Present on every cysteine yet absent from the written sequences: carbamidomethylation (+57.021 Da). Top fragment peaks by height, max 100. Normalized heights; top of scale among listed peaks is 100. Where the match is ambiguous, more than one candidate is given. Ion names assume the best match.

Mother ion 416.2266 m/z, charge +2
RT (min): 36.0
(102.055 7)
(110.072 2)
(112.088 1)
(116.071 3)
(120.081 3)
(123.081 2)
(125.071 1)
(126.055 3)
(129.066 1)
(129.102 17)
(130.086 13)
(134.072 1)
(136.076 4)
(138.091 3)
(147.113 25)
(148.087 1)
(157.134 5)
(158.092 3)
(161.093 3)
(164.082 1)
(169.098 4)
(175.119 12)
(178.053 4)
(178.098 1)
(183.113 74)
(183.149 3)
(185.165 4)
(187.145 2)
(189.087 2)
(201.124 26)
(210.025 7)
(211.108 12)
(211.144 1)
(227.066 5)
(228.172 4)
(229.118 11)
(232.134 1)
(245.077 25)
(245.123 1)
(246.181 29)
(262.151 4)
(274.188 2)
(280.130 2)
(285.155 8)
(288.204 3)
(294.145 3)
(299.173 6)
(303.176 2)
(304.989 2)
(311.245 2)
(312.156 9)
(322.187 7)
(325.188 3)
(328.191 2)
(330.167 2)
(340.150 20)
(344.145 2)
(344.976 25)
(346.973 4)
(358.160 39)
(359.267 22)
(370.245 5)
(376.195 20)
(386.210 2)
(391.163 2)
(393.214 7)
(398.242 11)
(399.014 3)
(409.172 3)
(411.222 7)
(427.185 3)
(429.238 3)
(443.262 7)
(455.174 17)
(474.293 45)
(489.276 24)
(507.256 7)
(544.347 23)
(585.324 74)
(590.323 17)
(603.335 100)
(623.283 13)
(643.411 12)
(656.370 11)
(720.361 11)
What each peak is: 147.113 is y1 +K, 246.181 is y2 +V, 359.267 is y3 +L, 474.293 is y4 +D, 603.335 is y5 +E, 229.118 is b2 +EV, 358.160 is b3 +E, 129.102 is y1-18, 130.086 is y1-17, 228.172 is y2-18, 585.324 is y5-18, 211.108 is b2-18, 340.150 is b3-18, 455.174 is b4-18, 102.055 is a1, 201.124 is a2, 330.167 is a3, 227.066 is internal ED-18, 245.077 is internal ED, 344.145 is internal VED
Putative peptide: EVEDLVK
Posterior probability: 99%
Chemical formula: C36H62N8O14
Mass error: +0.1 ppm
Intensity explained: 54%
Bonds covered: 5 of 6
Protein match: Uncharacterized protein (CHLRE_11g467640v5, A8JA22)
Protein's organism: Chlamydomonas reinhardtii

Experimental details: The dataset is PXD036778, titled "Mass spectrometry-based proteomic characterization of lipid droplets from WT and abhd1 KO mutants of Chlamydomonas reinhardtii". The biological material was derived from Chlamydomonas reinhardtii. Conditions of this sample: material: isolated lipid droplets; treatment: nitrogen starvation; genotype: wild type. Digestion enzyme: trypsin. MS instrument: Q Exactive HF.